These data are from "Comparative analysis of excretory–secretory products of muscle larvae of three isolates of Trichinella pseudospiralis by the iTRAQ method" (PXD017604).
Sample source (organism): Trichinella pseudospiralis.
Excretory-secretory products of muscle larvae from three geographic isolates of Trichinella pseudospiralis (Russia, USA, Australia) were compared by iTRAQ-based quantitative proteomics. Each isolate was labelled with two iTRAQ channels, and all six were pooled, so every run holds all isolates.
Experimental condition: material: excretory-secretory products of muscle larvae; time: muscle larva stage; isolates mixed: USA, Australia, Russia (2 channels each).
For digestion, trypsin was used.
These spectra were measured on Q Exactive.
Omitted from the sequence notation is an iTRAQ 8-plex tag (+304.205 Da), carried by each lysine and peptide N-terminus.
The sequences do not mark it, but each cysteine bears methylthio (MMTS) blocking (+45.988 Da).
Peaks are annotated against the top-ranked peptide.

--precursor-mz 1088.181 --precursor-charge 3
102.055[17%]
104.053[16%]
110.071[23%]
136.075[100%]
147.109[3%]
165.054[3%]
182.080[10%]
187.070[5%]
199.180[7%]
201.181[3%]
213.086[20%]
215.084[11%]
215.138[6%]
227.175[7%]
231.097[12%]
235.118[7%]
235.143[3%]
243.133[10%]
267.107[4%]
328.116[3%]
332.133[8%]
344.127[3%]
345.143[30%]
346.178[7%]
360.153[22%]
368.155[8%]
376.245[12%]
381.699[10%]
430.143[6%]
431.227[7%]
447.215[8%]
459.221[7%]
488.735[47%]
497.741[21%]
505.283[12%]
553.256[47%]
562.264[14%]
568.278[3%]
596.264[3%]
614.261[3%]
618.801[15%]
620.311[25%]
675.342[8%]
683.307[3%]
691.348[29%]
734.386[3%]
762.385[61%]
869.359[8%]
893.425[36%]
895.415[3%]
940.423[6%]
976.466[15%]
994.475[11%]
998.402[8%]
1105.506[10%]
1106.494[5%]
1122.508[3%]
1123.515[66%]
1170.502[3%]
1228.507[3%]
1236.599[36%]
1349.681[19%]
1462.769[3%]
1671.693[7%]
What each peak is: 182.080 y1, 345.143 y2, 940.423 y7, 1170.502 y9, 1671.693 y14, 376.245 b1, 505.283 b2, 620.311 b3, 691.348 b4, 762.385 b5, 893.425 b6, 994.475 b7, 1123.515 b8, 1236.599 b9, 1349.681 b10, 1462.769 b11, 976.466 b7-H2O, 1105.506 b8-H2O, 187.070 internal DA, 199.180 internal LL-CO, 213.086 internal PD, 215.138 internal IT, 227.175 internal LL, 231.097 internal TE, 235.118 internal HP, 243.133 internal EL, 267.107 internal EH, 360.153 internal PDF, 368.155 internal TEH, 459.221 internal PDFV, 102.055 immonium E, 104.053 immonium M, 110.071 immonium H, 136.075 immonium Y
Sequence: AEDAAMTELLLEGESDITEHPDFVYY [0.99]
Elemental formula: C138[13C]7H216N31[15N]O51S | Explained intensity: 71% | Backbone bonds with an ion: 16 of 25 | Residues the ladder does not order: G13-I17, T18-E19, H20-V24